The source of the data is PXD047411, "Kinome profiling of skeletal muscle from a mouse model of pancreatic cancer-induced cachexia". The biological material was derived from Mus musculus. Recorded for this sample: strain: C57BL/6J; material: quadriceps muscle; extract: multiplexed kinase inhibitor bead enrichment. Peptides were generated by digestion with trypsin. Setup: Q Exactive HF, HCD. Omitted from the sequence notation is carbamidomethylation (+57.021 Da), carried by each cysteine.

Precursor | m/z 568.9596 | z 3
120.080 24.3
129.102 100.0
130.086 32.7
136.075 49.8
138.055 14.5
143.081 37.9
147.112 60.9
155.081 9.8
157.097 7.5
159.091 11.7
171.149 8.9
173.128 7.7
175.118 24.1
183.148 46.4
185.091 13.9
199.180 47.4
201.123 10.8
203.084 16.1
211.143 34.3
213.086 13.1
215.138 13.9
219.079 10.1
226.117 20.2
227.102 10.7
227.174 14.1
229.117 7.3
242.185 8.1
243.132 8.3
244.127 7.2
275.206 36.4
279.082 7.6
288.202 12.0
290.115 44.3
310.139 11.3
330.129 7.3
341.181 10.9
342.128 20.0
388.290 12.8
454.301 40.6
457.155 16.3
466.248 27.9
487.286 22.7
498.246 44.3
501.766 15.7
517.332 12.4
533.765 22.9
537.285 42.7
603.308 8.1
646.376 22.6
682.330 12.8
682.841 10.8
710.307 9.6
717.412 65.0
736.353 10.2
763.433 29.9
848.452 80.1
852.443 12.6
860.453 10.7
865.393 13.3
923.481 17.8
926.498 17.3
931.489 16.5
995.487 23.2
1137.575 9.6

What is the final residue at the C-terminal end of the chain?
Lysine, symbol K.

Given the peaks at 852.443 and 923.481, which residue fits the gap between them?
gap=71.038; residue=alanine (A); residue mass=71.037

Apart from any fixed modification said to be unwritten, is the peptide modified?
No modification to report.

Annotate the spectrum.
{"y1": 147.112, "y2": 275.206, "y4": 487.286, "y7": 852.443, "y8": 923.481, "y10": 1137.575, "b2": 227.174, "y1-H2O": 129.102, "y1-NH3": 130.086, "a2": 199.180, "internal-PDK": 341.181, "internal-DPE": 342.128, "internal-DPED": 457.155, "imm Y": 136.075}

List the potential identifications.
LLDPEDVATTYPDKK (firm, 99%)